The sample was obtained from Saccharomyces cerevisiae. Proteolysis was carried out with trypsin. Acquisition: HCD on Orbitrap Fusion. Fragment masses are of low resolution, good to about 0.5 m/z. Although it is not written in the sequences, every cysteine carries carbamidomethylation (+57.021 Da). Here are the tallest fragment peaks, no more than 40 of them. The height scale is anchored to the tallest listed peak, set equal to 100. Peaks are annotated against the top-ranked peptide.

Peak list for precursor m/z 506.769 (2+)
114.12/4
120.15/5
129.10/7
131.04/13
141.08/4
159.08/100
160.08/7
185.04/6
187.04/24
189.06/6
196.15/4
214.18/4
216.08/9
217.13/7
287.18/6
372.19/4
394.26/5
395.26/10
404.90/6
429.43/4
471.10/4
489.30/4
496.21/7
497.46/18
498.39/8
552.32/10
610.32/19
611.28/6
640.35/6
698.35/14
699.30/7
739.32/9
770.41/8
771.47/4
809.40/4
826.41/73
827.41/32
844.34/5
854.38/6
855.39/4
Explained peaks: a2 = 159.08; y1 = 185.04; b2 = 187.04; y3 = 395.26; y4 = 496.21; p-H2O++ = 497.46; y5 = 610.32; y5 M+1 = 611.28; b7-NH3 = 698.35; b7-NH3 M+1 = 699.30; y6 = 739.32; y7-NH3 = 809.40; y7 = 826.41; y7 M+1 = 827.41
Candidate: SVSENTPIR(+10.01) (confident)
PTMs: a heavy SILAC label on R9; Calculated mass: 1011.5224 Da; Explained intensity: 69%; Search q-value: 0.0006; Neutral mass: 1011.523 Da; Order not shown by the fragments: S1-V2, P7-I8